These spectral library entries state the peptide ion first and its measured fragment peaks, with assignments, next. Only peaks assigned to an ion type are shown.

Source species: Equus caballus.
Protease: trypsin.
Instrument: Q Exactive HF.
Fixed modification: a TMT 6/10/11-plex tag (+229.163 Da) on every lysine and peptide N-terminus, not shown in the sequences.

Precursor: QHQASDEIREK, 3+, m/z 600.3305
110.072   99.3% "imm H",
230.170   100.0% "intact tag",
266.124   17.0% "internal HQ",
312.177   16.5% "b3++",
330.234   17.0% "a1",
358.228   35.9% "b1",
376.275   33.3% "y1",
387.755   43.7% "y4++",
448.724   13.5% "b6++",
452.277   30.4% "y5++",
495.288   27.2% "b2",
505.318   20.5% "y2",
623.346   12.1% "b3",
644.392   17.9% "y3-NH3",
652.853   10.8% "y9++",
721.384   30.0% "y10++",
896.442   21.0% "b6",
1025.484   11.5% "b7"
Confidence: 99%

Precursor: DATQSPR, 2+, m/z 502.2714
112.087   12.2% "imm R-NH3",
158.092   18.5% "y1-NH3",
175.119   25.4% "y1",
230.170   33.1% "intact tag",
255.145   100.0% "y2-NH3",
272.172   40.5% "y2",
342.177   17.5% "y3-NH3",
345.196   26.8% "b1",
388.239   8.2% "a2",
416.234   23.3% "b2",
487.264   16.8% "y4",
499.272   13.9% "b3-H2O",
517.282   46.8% "b3",
588.309   10.7% "y5",
617.347   8.0% "a4",
627.329   11.9% "b4-H2O",
645.340   55.6% "b4",
659.347   63.7% "y6",
704.378   21.3% "a5",
714.362   16.7% "b5-H2O",
732.371   52.1% "b5"
Confidence: 99%

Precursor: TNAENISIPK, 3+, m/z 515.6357
230.170   35.8% "intact tag",
237.168   16.1% "y2++",
331.217   5.8% "b1",
376.275   27.6% "y1",
445.260   14.4% "b2",
473.328   100.0% "y2",
488.302   25.2% "a3",
586.411   3.2% "y3",
617.345   5.8% "a4",
645.340   30.5% "b4",
673.445   6.6% "y4",
731.388   5.6% "a5",
759.383   40.3% "b5",
844.472   2.1% "a6",
872.467   4.7% "b6",
941.488   16.1% "b7-H2O",
959.498   5.4% "b7"
Confidence: 99%

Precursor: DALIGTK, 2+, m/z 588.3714
230.170   100.0% "intact tag",
345.197   15.3% "b1",
376.275   41.9% "y1",
416.234   19.7% "b2",
501.323   6.7% "a3",
529.318   25.1% "b3",
534.345   20.8% "y3",
642.402   10.9% "b4",
647.430   9.8% "y4",
831.550   6.9% "y6"
Confidence: 99%